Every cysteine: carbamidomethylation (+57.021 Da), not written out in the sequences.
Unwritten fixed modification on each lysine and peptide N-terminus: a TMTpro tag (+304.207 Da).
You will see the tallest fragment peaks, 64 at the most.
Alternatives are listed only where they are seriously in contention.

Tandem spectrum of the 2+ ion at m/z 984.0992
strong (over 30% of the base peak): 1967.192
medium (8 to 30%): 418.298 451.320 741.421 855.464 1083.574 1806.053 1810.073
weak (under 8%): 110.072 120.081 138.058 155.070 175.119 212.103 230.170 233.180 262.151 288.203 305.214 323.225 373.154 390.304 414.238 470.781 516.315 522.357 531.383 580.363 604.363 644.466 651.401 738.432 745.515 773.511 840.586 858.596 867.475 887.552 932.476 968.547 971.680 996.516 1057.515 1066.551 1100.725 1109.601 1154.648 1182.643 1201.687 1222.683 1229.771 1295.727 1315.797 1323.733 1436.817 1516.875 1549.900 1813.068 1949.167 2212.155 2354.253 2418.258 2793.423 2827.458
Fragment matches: {"305.214": "tag ion", "390.304": "a1", "418.298": "b1", "451.320": "y1", "522.357": "y2", "531.383": "b2", "644.466": "b3", "651.401": "y3", "738.432": "y4", "745.515": "b4", "840.586": "b5-H2O", "858.596": "b5", "867.475": "y5", "971.680": "b6", "996.516": "y6", "1100.725": "b7", "1109.601": "y7", "1222.683": "y8", "1229.771": "b8", "1323.733": "y9", "1436.817": "y10", "1516.875": "b11", "1549.900": "y11", "1967.192": "parent"}
Candidate sequences:
- IIITIIEESEAK: high, 99%
PTMs: only the fixed ones; Elemental formula: C77[13C]14H157N15[15N]4O27; Theoretical neutral mass: 1966.1847 Da; Explained intensity: 58%; Bonds covered: 11 of 11; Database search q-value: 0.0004; Source protein: Plectin isoform X1 (LOC103048428, A0A9F3QTW4); Species: Python bivittatus; Observed mass: 1966.184 Da; Residues the ladder does not order: none

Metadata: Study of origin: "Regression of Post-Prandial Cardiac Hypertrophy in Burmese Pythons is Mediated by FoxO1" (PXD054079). The sample originates from Python bivittatus. Recorded for this sample: material: heart ventricle tissue; mixed: pooled feeding timepoints (TMT multiplex). The peptides result from digestion with trypsin. The mass spectrometer used for acquisition was Q Exactive HF-X. Multiply charged fragments may be listed at their singly charged m/z, since the data were charge-deconvoluted.